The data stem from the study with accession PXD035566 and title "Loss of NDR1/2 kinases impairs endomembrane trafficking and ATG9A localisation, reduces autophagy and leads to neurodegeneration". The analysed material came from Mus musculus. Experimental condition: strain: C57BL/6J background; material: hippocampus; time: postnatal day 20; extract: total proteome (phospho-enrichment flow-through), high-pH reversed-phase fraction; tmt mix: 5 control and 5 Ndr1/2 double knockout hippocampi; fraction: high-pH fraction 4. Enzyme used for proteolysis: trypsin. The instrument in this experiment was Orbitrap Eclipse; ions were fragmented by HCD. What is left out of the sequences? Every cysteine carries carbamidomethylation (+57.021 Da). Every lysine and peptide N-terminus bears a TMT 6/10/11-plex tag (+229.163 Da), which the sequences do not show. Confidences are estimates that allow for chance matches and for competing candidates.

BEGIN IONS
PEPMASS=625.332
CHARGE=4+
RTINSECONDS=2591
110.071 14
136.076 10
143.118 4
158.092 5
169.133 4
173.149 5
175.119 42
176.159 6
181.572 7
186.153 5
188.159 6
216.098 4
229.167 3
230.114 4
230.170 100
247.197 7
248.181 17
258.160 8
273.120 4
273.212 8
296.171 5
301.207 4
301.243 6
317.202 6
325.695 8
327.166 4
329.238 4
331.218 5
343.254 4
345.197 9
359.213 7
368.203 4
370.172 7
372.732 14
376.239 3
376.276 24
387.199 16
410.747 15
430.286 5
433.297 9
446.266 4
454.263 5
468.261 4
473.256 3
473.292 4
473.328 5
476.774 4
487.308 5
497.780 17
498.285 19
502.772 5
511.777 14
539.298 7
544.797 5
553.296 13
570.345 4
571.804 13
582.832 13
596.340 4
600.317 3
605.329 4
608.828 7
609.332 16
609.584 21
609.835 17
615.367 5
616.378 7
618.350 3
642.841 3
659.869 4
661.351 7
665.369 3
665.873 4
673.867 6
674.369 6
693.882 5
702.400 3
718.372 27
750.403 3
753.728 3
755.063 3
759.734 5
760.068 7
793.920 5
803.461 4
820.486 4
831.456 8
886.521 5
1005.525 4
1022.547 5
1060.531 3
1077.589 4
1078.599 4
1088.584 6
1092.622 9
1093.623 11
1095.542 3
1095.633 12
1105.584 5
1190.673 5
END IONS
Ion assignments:
175.119: y1+ +R
387.199: y3+ +PD
372.732: y4++ +K
1088.584: y7+ +SQE
544.797: y7++
608.828: y8++ +Q
665.369: y9++ +I
359.213: b1+ +E
258.160: b2++ +R
368.203: b4++ +YG
468.261: b6++ +IS
1022.547: b7+ +S
511.777: b7++
158.092: y1-NH3+
273.120: y2-NH3+
370.172: y3-NH3+
600.317: y8-NH3++
498.285: b2-NH3+
661.351: b3-NH3+
718.372: b4-NH3+
831.456: b5-NH3+
1005.525: b7-NH3+
502.772: b7-H2O++
1105.584: b8-CH4SO+
331.218: a1+
609.332: prec-CH4SO++++
570.345: int(KPD)
615.367: int(QEK)
702.400: int(SQEK)
136.076: immonium Y
230.170: whole tag
609.584: prec-CH4SO++++ iso1
609.835: prec-CH4SO++++ iso2
665.873: y9++ iso1
Best hit: ERYGISSM(ox)IQSQEKPDR
Posterior probability: 0.99
Competing matches: nothing close
Modifications: oxidation on M8
Calculated monoisotopic mass: 2497.3001 Da
Share of listed intensity explained: 49%
Protein: Aspartate--tRNA ligase, cytoplasmic (Dars1, Q922B2)
Location: 27-43
Neutral mass: 2497.299 Da
Order taken from the database: Y3-G4, I5-S6, S11-E13, P15-D16